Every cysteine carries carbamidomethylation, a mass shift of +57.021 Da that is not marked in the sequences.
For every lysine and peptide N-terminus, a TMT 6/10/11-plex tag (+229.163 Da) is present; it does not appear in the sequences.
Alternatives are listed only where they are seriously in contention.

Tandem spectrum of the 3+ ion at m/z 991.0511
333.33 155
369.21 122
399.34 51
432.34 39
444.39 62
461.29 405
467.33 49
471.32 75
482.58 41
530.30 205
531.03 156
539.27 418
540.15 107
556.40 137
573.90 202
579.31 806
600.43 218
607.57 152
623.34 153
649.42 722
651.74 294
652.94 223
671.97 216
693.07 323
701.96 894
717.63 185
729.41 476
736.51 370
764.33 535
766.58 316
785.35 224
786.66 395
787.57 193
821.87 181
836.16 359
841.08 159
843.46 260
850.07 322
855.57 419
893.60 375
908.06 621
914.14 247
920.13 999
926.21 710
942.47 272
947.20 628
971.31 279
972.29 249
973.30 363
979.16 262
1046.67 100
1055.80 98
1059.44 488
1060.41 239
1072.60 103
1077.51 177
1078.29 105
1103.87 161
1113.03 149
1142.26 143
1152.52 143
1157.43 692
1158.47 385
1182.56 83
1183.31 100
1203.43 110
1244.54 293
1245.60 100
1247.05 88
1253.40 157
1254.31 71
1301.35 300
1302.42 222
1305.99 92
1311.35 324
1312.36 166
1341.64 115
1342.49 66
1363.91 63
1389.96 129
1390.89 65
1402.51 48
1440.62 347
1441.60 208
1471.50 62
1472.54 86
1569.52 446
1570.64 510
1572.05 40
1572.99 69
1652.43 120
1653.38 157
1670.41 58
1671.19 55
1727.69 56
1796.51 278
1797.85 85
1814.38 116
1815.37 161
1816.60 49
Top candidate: LQEEGGGS[Phospho]DEEETGSPS[Phospho]EDGMQSAR
Match probability: 75%
Competing matches: LQEEGGGS[Phospho]DEEETGS[Phospho]PSEDGMQSAR [25%]
Localization is not certain.
Observed mass: 2970.131 Da
Explained peaks (first sequence): 333.33 (y3), 444.39 (y4-NH3), 461.29 (y4), 471.32 (b2), 573.90 (y11-H3PO4^2), 579.31 (y10^2), 600.43 (b3), 649.42 (y6), 651.74 (y12^2), 701.96 (y13^2), 717.63 (y14-H3PO4^2), 729.41 (b4), 736.51 (b12-H3PO4^2), 764.33 (y7), 766.58 (y14^2), 785.35 (b12^2), 786.66 (b5 or b13-H3PO4^2), 821.87 (y15-H2O^2), 836.16 (b13^2), 843.46 (b6), 855.57 (b14-H2O^2), 893.60 (y8), 908.06 (b15^2), 1055.80 (b18-H3PO4^2 or y19-H2O^2), 1059.44 (y10-H3PO4), 1113.03 (b19-H3PO4^2 or y21-H2O^2), 1157.43 (y10), 1158.47 (y10 13C), 1182.56 (b9), 1203.43 (y12-H3PO4), 1244.54 (y11), 1245.60 (y11 13C), 1247.05 (b21-H2O^2), 1301.35 (y12), 1302.42 (y12 13C), 1305.99 (y24-H2O^2), 1311.35 (b10 or b22-H2O^2), 1363.91 (b23^2), 1402.51 (y13), 1440.62 (b11), 1441.60 (b11 13C), 1471.50 (b12-H3PO4), 1569.52 (b12), 1570.64 (b12 13C), 1727.69 (b14)

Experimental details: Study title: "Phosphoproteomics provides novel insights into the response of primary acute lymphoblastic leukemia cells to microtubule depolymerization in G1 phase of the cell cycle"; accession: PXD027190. The sample analysed here came from Homo sapiens. Recorded for this sample: strain: ALL-5 primary acute lymphoblastic leukemia cells; material: cells (G1 phase, elutriated); health: acute lymphoblastic leukemia; medium: Iscove's Modified Dulbecco's Medium with supplements; extract: phosphopeptide enriched (TiO2 and Fe-NTA). Proteins were subjected to digestion with trypsin. Source instrument: Orbitrap Fusion Lumos. Fragment tolerance: 0.5 m/z.